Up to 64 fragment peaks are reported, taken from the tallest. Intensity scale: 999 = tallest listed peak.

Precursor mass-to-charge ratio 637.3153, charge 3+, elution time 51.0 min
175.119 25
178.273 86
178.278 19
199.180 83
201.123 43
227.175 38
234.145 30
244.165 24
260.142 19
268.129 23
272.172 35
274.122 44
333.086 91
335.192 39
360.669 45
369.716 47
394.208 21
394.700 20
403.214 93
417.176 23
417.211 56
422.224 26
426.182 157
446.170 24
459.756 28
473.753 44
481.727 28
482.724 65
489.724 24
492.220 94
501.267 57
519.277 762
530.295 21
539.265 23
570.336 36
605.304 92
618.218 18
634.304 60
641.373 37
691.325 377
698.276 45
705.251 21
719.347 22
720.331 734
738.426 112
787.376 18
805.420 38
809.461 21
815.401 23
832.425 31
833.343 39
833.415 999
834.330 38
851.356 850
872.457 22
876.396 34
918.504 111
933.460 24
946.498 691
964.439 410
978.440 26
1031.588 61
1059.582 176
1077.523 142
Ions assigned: 234.145 = y2 +SK, 335.192 = y3 +T, 422.224 = y4 +S, 519.277 = y5 +P, 260.142 = y5²⁺, 634.304 = y6 +D, 691.325 = y7 +G, 851.356 = y8 +C[+57.0215], 426.182 = y8²⁺, 964.439 = y9 +L, 482.724 = y9²⁺, 1077.523 = y10 +L, 539.265 = y10²⁺, 492.220 = b4, 605.304 = b5 +I, 720.331 = b6 +N[+0.9840], 360.669 = b6²⁺, 833.415 = b7 +I, 417.211 = b7²⁺, 946.498 = b8 +L, 473.753 = b8²⁺, 1059.582 = b9 +L, 530.295 = b9²⁺, 501.267 = y5-H2O, 833.343 = y8-H2O, 834.330 = y8-NH3, 417.176 = y8-H2O²⁺, 787.376 = y15-NH3²⁺, 815.401 = b7-H2O, 805.420 = a7, 918.504 = a8, 1031.588 = a9, 199.180 = int(IL-CO), 227.175 = int(IL), 274.122 = int(LC[+57.0215]), 333.086 = int(C[+57.0215]GD), 446.170 = int(LC[+57.0215]GD)
Rank 1: YRGDIN[+0.9840]ILLC[+57.0215]GDPSTSK, almost certain
Formula: C81H132N22O29S
Precursor error: -0.6 ppm
Protein: DNA replication licensing factor MCM4 (MCM4, P30665)

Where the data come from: Organism of origin: Saccharomyces cerevisiae. Conditions of this sample: run type: fraction series; material: purified MCM2-7 double hexamer-Sld3/Sld7 protein complex; treatment: BS3 crosslinking; dose: 5 mM BS3; extract: tryptic peptides, size exclusion enriched crosslinked peptides; fraction: SEC fraction 10. For digestion, trypsin was used. The peptides were measured on Orbitrap Fusion Lumos.